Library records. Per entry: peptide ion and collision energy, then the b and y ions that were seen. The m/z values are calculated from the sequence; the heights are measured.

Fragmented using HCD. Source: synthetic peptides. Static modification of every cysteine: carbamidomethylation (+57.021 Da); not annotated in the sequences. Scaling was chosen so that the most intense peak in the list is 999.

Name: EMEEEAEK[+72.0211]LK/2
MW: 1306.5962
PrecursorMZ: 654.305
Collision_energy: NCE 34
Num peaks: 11
147.113 475 y1
260.197 412 y2
261.090 308 b2
390.133 102 b3
460.313 613 y3
519.176 54 b4
589.356 658 y4
660.393 999 y5
789.435 848 y6
918.478 745 y7
1047.520 849 y8

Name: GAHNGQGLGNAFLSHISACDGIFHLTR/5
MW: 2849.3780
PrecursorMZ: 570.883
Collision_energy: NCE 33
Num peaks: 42
129.066 78 b2
175.119 284 y1
263.658 176 y4²⁺
266.125 118 b3
276.167 239 y2
320.175 114 y8³⁺
337.193 308 y5²⁺
380.168 111 b4
389.251 429 y3
393.735 52 y6²⁺
422.245 282 y7²⁺
437.189 166 b5
489.231 45 b11²⁺
509.589 262 y13³⁺
526.310 616 y4
538.600 166 y14³⁺
559.774 97 y9²⁺
565.248 149 b6
576.295 214 y15³⁺
595.293 68 y10²⁺
622.269 999 b7
625.317 338 y16³⁺
638.809 569 y11²⁺
648.996 164 y17³⁺
673.378 987 y5
695.351 239 y12²⁺
706.018 215 y19³⁺
735.353 154 b8
763.880 282 y13²⁺
786.462 91 y6
792.375 129 b9
807.396 327 y14²⁺
843.484 280 y7
863.938 185 y15²⁺
906.418 81 b10
937.473 235 y16²⁺
958.510 199 y8
972.991 71 y17²⁺
1118.541 150 y9
1189.578 173 y10
1276.610 505 y11
1389.694 143 y12

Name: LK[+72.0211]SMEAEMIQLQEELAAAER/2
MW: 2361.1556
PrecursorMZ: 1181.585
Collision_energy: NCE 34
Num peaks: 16
175.119 973 y1
304.162 211 y2
314.207 573 b2
375.199 260 y3
401.239 458 b3
446.236 304 y4
630.357 253 y6
759.400 294 y7
888.442 332 y8
1016.501 528 y9
1129.585 842 y10
1257.643 999 y11
1370.727 516 y12
1501.768 400 y13
1630.811 358 y14
1701.848 274 y15

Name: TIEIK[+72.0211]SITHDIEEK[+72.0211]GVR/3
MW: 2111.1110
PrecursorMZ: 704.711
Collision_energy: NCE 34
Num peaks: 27
175.119 234 y1
215.139 948 b2
266.166 13 y4²⁺
274.187 34 y2
331.209 173 y3
344.182 349 b3
457.266 24 b4
531.325 245 y4
577.794 309 y9²⁺
628.318 292 y10²⁺
660.367 240 y5
684.859 103 y11²⁺
728.376 429 y12²⁺
789.410 374 y6
791.404 40 b13²⁺
828.434 698 y13²⁺
884.976 445 y14²⁺
902.494 405 y7
949.497 999 y15²⁺
1006.039 28 y16²⁺
1017.521 611 y8
1154.580 639 y9
1210.631 27 b10
1255.628 812 y10
1368.712 174 y11
1455.744 383 y12
1655.860 47 y13

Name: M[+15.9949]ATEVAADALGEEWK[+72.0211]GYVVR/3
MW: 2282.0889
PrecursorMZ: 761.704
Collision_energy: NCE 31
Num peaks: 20
175.119 138 y1
219.080 84 b2
274.187 313 y2
320.127 20 b3
373.256 41 y3
490.272 67 y7²⁺
536.319 416 y4
548.238 279 b5
593.341 999 y5
619.276 166 b6
704.367 61 y11²⁺
793.457 337 y6
805.340 184 b8
876.377 205 b9
979.536 220 y7
989.461 87 b10
1108.579 238 y8
1175.525 49 b12
1294.643 204 y10
1407.727 31 y11

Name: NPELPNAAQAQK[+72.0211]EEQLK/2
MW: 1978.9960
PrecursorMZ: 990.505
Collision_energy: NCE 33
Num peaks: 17
147.113 67 y1
212.103 817 b2
260.197 69 y2
341.146 908 b3
454.230 210 b4
517.298 81 y4
646.341 100 y5
763.894 95 y13²⁺
846.457 157 y6
974.515 78 y7
1045.552 225 y8
1173.611 150 y9
1244.648 210 y10
1315.685 108 y11
1429.728 101 y12
1526.781 999 y13
1639.865 69 y14

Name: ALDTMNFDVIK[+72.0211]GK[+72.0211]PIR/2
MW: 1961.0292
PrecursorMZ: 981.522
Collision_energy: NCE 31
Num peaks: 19
175.119 641 y1
185.128 164 b2
300.155 278 b3
385.256 999 y3
401.203 310 b4
585.372 75 y4
642.393 203 y5
646.286 178 b6
789.398 37 b13²⁺
842.509 575 y6
908.382 56 b8
955.594 377 y7
1007.450 22 b9
1054.662 366 y8
1169.689 198 y9
1316.757 204 y10
1377.672 174 b12
1430.800 170 y11
1561.841 50 y12

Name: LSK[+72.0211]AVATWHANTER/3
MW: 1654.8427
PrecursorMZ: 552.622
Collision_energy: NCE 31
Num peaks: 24
175.119 999 y1
201.123 613 b2
364.178 596 y6²⁺
401.239 292 b3
405.209 219 y3
457.217 113 y7²⁺
472.277 133 b4
507.741 353 y8²⁺
519.252 467 y4
543.260 512 y9²⁺
569.306 111 b10²⁺
571.345 20 b5
590.289 506 y5
592.794 497 y10²⁺
628.313 863 y11²⁺
727.348 629 y6
728.371 420 y12²⁺
743.430 44 b7
771.887 387 y13²⁺
913.427 464 y7
1014.475 284 y8
1085.512 482 y9
1184.581 85 y10
1255.618 136 y11

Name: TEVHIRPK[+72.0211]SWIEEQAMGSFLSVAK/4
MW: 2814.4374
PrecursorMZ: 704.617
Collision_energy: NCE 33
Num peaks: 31
147.113 163 y1
159.113 20 y3²⁺
218.150 165 y2
231.098 159 b2
317.218 92 y3
330.166 35 b3
404.250 242 y4
436.235 23 b10³⁺
467.225 154 b4
517.293 46 b8²⁺
517.334 155 y5
560.809 87 b9²⁺
580.309 99 b5
626.323 41 b15³⁺
653.849 565 b10²⁺
664.403 121 y6
710.391 547 b11²⁺
736.410 150 b6
751.435 178 y7
774.912 887 b12²⁺
808.456 999 y8
839.433 492 b13²⁺
903.463 337 b14²⁺
938.981 222 b15²⁺
939.497 609 y9
1010.534 240 y10
1033.579 41 b8
1120.611 86 b9
1306.690 162 b10
1419.774 111 b11
1548.817 39 b12

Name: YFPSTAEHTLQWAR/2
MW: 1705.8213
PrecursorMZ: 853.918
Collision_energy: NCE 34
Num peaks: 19
175.119 341 y1
246.156 105 y2
311.139 186 b2
432.235 206 y3
456.246 118 y7²⁺
556.286 50 y9²⁺
560.294 226 y4
606.810 110 y10²⁺
650.326 228 y11²⁺
673.378 300 y5
698.852 999 y12²⁺
772.386 109 y13²⁺
774.426 552 y6
911.485 744 y7
1040.527 437 y8
1111.564 433 y9
1212.612 272 y10
1299.644 387 y11
1396.697 897 y12